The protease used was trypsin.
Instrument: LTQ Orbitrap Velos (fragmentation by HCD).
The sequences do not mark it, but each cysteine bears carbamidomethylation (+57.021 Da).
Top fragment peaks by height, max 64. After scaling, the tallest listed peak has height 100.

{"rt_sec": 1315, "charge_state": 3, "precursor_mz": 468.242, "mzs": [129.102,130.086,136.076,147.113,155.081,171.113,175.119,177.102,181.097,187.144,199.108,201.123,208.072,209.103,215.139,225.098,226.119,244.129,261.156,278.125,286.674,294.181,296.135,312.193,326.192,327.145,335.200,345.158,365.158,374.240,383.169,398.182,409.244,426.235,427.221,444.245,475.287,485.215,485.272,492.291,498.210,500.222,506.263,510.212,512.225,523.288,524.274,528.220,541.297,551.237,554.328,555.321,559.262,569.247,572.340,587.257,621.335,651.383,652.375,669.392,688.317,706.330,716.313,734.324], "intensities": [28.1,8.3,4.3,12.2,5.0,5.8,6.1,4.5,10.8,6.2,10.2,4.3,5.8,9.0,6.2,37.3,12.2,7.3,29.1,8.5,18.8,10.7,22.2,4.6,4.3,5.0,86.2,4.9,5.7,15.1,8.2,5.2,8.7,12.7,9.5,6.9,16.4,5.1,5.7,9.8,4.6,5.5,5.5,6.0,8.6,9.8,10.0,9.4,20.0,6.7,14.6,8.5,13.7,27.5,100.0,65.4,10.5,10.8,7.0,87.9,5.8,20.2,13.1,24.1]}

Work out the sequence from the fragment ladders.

The precursor has m/z 468.242 and charge 3+, which gives a neutral mass of 1401.704 Da.

We read the y series from the C-terminus, starting from water plus a proton (19.018):
y1 147.113: +128.095 = K
y2 261.156: +114.043 = N
y3 374.240: +113.084 = L/I
y4 475.287: +101.047 = T
y5 572.340: +97.053 = P
y6 669.392: +97.052 = P
Step from the final y ion to the whole peptide (MH+): 733.32 = a gap of unknown composition

b series, N-terminal end first, starting from the mass of a proton (1.007):
b2 225.098: +224.091 = possibly H + S (order not shown)
b3 296.135: +71.037 = A
b4 383.169: +87.034 = S
b6 587.257: +204.088 = possibly F + G (order not shown)
b7 734.324: +147.067 = F

Combined: [224.091]AS[204.088]FPPTLNK. These steps give only the mass of each gap. L is written for L/I.

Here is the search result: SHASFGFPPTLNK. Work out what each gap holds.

224.091 Da is SH, whose residues add up to 224.091.
204.088 Da is FG, whose residues add up to 204.090.
Peptide mass: 1401.704 Da (calculated).

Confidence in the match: 99%
Ion assignments: {"572.340": "y5", "669.392": "y6", "335.200": "y6 2+", "587.257": "b6", "225.098": "b2", "261.156": "y2", "129.102": "y1-H2O", "569.247": "b6-H2O", "734.324": "b7", "296.135": "b3", "706.330": "a7", "286.674": "y5 2+", "475.287": "y4", "374.240": "y3", "554.328": "y5-H2O", "559.262": "a6", "716.313": "b7-H2O", "426.235": "internal PTLN", "147.113": "y1", "651.383": "y6-H2O", "181.097": "internal PT-H2O", "294.181": "internal PTL-H2O", "199.108": "internal PT", "523.288": "internal PPTLN", "209.103": "internal HA", "409.244": "internal PPTL", "512.225": "b5-H2O", "278.125": "b3-H2O", "130.086": "y1-NH3", "383.169": "b4", "244.129": "y2-NH3", "215.139": "internal TL", "187.144": "internal TL-CO", "171.113": "internal PT-CO", "365.158": "b4-H2O", "312.193": "internal PTL", "326.192": "y6-H2O 2+"}